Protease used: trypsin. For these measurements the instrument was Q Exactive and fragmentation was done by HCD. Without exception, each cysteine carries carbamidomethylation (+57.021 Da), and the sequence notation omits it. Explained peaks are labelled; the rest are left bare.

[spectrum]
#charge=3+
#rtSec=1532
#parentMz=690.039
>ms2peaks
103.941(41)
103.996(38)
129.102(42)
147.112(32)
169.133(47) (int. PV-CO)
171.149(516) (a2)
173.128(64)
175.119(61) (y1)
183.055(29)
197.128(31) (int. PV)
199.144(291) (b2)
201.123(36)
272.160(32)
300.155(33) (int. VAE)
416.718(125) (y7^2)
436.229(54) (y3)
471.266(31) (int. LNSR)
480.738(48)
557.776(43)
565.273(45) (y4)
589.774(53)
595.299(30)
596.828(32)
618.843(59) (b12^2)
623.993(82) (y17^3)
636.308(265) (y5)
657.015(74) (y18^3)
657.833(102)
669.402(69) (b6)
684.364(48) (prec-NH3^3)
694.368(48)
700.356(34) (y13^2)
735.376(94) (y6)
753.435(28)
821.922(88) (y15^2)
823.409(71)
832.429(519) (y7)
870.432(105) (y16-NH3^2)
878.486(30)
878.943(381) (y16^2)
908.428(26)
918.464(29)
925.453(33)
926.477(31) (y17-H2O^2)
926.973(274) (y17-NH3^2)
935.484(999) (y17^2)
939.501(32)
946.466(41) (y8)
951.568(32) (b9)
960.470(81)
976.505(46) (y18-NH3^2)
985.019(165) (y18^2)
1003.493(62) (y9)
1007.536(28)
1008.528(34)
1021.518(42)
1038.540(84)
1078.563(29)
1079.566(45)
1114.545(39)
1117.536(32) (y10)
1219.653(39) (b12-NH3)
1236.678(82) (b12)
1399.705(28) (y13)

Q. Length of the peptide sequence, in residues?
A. 19 amino acid residues.

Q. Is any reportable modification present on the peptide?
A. Negative.

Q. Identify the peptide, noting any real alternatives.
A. VVLNSRPGKNGNPVAENFR
Posterior probability: 99%